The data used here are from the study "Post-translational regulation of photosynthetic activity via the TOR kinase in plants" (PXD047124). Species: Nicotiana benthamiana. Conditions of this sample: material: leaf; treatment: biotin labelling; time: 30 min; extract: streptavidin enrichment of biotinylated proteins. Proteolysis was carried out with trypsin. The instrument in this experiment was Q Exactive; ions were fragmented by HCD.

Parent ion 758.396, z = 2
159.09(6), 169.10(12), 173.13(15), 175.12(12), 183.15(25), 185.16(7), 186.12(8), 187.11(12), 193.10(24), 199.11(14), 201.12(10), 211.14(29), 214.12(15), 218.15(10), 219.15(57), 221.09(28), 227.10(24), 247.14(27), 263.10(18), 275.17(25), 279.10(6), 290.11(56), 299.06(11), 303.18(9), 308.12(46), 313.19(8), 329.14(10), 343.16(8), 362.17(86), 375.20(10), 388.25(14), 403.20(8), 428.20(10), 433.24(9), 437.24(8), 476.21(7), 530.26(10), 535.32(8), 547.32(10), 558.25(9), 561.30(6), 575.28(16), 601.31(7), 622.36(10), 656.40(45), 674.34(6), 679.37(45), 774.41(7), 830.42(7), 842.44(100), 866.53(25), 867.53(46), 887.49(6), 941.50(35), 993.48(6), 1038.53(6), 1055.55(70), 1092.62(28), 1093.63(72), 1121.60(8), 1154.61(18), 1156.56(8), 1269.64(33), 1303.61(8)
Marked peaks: y2 = 218.15, y3 = 275.17, y4 = 388.25, y5 = 535.32, y6 = 622.36, y7 = 679.37, y8 = 842.44, y9 = 941.50, y10 = 1055.55, y11 = 1154.61, y12 = 1269.64, b2 = 247.14, b3 = 362.17, b5 = 575.28, b6 = 674.34, y2-NH3 = 201.12, y10-NH3 = 1038.53, b5-NH3 = 558.25, a2 = 219.15, internal-VN-CO = 186.12, internal-YG-CO = 193.10, internal-VN = 214.12, internal-YG = 221.09, internal-FD = 263.10, internal-YGS-H2O = 290.11, internal-YGS = 308.12, internal-VNV = 313.19, internal-DVN = 329.14, internal-FDVN = 476.21
Rank 1: VFDVNVYGSFLGAK, 99%
Formula: C72H106N16O20
Calculated monoisotopic mass: 1514.7769 Da
Explained intensity: 60%
Cleavages seen: 11 of 13
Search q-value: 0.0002
Precursor neutral mass: 1514.777 Da
Order not shown by the fragments: V1-F2, A13-K14